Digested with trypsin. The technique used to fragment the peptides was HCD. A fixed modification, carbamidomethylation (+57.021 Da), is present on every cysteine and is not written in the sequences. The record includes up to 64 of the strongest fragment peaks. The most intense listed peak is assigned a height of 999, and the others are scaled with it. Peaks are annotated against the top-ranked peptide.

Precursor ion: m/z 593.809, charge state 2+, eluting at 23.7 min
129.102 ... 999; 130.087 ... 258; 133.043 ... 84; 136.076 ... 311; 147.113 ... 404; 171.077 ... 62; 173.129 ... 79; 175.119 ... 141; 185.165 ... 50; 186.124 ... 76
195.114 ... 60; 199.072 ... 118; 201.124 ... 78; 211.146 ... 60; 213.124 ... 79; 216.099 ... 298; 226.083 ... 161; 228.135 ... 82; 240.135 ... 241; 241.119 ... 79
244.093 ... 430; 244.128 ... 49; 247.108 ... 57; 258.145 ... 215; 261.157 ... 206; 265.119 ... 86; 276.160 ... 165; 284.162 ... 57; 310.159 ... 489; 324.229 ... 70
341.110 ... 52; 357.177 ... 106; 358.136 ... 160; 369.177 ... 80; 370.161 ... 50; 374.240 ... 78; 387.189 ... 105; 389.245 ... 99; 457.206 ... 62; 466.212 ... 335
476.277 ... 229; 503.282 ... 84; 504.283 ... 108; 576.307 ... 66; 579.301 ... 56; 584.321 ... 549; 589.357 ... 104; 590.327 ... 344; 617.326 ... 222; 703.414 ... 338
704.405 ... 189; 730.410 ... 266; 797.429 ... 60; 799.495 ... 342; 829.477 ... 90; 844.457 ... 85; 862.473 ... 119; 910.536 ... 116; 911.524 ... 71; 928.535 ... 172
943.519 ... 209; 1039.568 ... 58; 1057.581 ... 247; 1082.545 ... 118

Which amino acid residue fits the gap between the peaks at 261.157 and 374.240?
They sit 113.083 apart, and that matches leucine or isoleucine (L/I) (residue mass 113.084).

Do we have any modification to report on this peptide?
No reportable modification.

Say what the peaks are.
147.113 (y1 +K); 261.157 (y2 +N); 374.240 (y3 +I); 503.282 (y4 +E); 617.326 (y5 +N); 730.410 (y6 +L); 829.477 (y7 +V); 943.519 (y8 +N); 244.093 (b2 +NE); 358.136 (b3 +N); 457.206 (b4 +V); 129.102 (y1-H2O); 130.087 (y1-NH3); 244.128 (y2-NH3); 226.083 (b2-H2O); 341.110 (b3-NH3); 216.099 (a2); 357.177 (int LNE)

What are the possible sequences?
NENVLNEINK (0.99)
Probable second peptide in the scan: KEEPILSIEK/2 at m/z 593.34, with 258.145 (b2); 387.189 (b3); 589.357 (y5); 799.495 (y7); 928.535 (y8); 1039.568 (b9); 1057.581 (y9)